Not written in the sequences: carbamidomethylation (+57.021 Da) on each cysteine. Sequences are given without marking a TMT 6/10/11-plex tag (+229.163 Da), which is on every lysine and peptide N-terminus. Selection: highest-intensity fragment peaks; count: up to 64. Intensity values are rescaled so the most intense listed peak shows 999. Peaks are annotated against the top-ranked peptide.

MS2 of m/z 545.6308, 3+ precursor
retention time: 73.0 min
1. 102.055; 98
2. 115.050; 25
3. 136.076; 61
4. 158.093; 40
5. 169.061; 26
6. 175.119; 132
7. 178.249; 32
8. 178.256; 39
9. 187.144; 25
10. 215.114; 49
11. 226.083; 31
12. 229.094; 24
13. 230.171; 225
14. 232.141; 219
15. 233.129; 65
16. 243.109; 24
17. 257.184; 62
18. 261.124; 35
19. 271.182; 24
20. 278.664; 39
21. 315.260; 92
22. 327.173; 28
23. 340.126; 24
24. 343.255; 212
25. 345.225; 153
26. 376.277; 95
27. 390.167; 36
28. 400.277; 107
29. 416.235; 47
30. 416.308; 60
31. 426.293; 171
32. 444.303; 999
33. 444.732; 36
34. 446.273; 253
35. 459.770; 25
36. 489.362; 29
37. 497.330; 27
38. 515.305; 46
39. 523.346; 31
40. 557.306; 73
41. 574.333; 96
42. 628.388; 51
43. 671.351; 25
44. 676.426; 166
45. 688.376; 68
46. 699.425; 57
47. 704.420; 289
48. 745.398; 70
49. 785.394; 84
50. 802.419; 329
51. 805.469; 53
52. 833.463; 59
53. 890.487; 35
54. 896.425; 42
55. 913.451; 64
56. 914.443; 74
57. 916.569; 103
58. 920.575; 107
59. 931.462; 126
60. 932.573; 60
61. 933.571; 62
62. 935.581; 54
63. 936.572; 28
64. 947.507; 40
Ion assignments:
175.12  y1
232.14  y2
345.23  y3
446.27  y4
574.33  y5
688.38  y6
745.40  y7
802.42  y8
931.46  y9
343.26  b1
444.30  b2
704.42  b4
833.46  b5
890.49  b6
947.51  b7
158.09  y1-NH3
215.11  y2-NH3
557.31  y5-NH3
278.66  y5-H2O^2
671.35  y6-NH3
785.39  y8-NH3
913.45  y9-H2O
914.44  y9-NH3
426.29  b2-H2O
523.35  b3-H2O
315.26  a1
416.31  a2
676.43  a4
805.47  a5
115.05  GG internal
229.09  GGN internal
233.13  PY-CO internal
243.11  NQ internal
261.12  PY internal
390.17  PYE internal
102.06  immonium E
136.08  immonium Y
230.17  tag ion
Peptide matches: {"LTPYEGGNQTIGR": "secure"}
PTMs: only the fixed ones | Formula: C68[13C]4H116N19[15N]O23 | Error: +4.8 ppm | Backbone bonds with an ion: 11 of 12 | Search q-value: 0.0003 | Protein: NADH-quinone oxidoreductase subunit A (nuoA, Q24UB5) | Protein's organism: Desulfitobacterium hafniense | Observed mass: 1633.871 Da

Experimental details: Origin (species): Desulfitobacterium hafniense DCB-2. Experimental condition: strain: DCB-2; material: cells; extract: OFF-Gel peptide fraction; fraction: 03. Cleavage enzyme: trypsin. Fragment spectra were generated by HCD and measured on Orbitrap Fusion Lumos.